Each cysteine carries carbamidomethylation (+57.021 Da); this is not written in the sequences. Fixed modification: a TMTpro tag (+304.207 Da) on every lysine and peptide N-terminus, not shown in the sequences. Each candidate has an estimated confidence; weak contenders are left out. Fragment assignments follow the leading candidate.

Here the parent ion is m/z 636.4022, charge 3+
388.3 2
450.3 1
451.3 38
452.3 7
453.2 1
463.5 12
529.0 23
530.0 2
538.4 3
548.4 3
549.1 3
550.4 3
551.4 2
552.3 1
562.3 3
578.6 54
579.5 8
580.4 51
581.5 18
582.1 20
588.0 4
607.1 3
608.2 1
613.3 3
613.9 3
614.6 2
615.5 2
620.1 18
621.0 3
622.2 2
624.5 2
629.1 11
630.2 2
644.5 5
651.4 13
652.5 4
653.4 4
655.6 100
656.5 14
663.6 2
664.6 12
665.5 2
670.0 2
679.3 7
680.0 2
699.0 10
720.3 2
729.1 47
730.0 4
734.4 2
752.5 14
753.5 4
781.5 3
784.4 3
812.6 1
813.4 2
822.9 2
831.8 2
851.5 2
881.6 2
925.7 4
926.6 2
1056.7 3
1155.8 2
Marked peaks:
655.6  b10-H2O(2+)
578.6  b8(2+)
580.4  y2
729.1  b11(2+)
451.3  y1
529.0  b7(2+)
620.1  b9-H2O(2+)
581.5  y2 13C
752.5  y4
651.4  y3
664.6  b10(2+)
463.5  b6(2+)
629.1  b9(2+)
452.3  y1 13C
644.5  b3
925.7  b6
753.5  y4 13C
652.5  y3 13C
548.4  y7(2+)
562.3  y2-H2O
1056.7  b7
734.4  y4-H2O
926.6  b6 13C
1155.8  b8
851.5  y5
812.6  b5
Interpretation: ILIPALMVTAEK
Reliability: 99%
Other contenders: none in contention
Mods: only the fixed ones; Theoretical neutral mass: 1906.1822 Da; Precursor error: +1.3 ppm; Explained intensity: 77%; Backbone bonds with an ion: 8 of 11; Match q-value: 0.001; Neutral mass: 1906.185 Da; Stretches of unproven order: I1-I3, P4-A5

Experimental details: The sample comes from Homo sapiens. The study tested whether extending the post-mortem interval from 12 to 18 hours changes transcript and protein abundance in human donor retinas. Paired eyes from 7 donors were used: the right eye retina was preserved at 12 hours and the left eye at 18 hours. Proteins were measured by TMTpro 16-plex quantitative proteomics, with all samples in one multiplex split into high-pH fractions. The sample: material: retina (macular punch inferior to fovea); mixed in multiplex: post-mortem interval 12 h and 18 h, 7 donors; fraction: high pH fraction 40% acetonitrile. Digestion: trypsin. Spectra were acquired by CID fragmentation; the instrument was Orbitrap Eclipse. Fragment masses are of low resolution, good to about 0.5 m/z.